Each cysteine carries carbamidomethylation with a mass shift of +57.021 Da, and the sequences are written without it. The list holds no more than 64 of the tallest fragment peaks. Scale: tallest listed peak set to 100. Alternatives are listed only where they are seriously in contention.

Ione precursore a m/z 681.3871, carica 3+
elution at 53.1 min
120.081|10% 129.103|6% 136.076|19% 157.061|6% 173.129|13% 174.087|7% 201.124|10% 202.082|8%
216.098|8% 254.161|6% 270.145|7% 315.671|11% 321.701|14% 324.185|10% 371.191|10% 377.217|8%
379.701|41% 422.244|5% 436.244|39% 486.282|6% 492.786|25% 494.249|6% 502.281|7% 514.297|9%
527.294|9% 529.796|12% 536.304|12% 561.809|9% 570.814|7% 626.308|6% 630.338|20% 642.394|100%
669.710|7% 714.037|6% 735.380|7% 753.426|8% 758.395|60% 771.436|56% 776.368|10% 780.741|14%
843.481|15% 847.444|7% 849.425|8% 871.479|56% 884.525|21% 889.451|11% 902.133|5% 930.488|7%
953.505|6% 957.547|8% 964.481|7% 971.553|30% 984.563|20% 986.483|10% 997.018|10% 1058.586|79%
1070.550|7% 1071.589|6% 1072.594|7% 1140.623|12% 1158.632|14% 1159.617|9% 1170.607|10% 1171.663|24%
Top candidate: RPTFQQLLSSIEPLREK
Probability: 0.99
Precursor mass error: +3.6 ppm
Intensity explained: 76%
Bonds covered: 10 of 16
Organism: Homo sapiens
Neutral mass: 2041.139 Da
Ion assignments: 642.394 y(5), 1058.586 y(9), 758.395 b(6), 871.479 b(7), 771.436 y(6), 379.701 b(6)^2, 436.244 b(7)^2, 971.553 y(8), 492.786 b(8)^2, 1171.663 y(10), 884.525 y(7), 984.563 b(8), 630.338 b(5), 843.481 a(7), 1158.632 b(10), 321.701 y(5)^2, 173.129 int(LS-CO), 536.304 b(9)^2, 529.796 y(9)^2, 1140.623 b(10)-H2O, 315.671 b(5)^2, 120.081 imm F, 201.124 int(LS), 371.191 b(6)-NH3^2, 527.294 b(9)-H2O^2, 753.426 y(6)-H2O, 377.217 y(6)-H2O^2, 570.814 b(10)-H2O^2, 502.281 b(4), 1072.594 b(9) 13C, 254.161 b(2), 1071.589 b(9), 129.103 y(1)-H2O, 486.282 y(8)^2

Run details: In terms of species, the sample is from Homo sapiens. Digestion was done with trypsin. The spectra were recorded with HCD fragmentation.